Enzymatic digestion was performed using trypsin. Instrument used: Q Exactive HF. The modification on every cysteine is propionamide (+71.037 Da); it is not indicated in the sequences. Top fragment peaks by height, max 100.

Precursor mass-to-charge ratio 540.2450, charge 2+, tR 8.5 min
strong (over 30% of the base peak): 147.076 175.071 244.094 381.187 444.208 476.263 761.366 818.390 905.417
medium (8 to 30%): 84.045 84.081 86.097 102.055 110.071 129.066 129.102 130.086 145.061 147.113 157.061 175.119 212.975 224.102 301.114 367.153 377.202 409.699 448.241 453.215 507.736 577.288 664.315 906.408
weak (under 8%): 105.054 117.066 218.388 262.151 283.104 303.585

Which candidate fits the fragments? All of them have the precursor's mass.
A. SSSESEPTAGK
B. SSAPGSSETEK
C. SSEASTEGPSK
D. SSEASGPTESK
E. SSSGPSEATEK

The answer is SSSGPSEATEK, option E.

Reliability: confident
Peak identities: 147.113 y1; 377.202 y3; 448.241 y4; 577.288 y5; 664.315 y6; 761.366 y7; 381.187 y7^2; 818.390 y8; 409.699 y8^2; 905.417 y9; 453.215 y9^2; 175.071 b2; 129.102 y1-H2O; 130.086 y1-NH3; 444.208 y9-H2O^2; 157.061 b2-H2O; 244.094 b3-H2O; 301.114 b4-H2O; 147.076 a2; 117.066 internal SG-CO; 145.061 internal SG; 84.045 imm(E-H2O); 84.081 imm(K-NH3); 102.055 imm(E)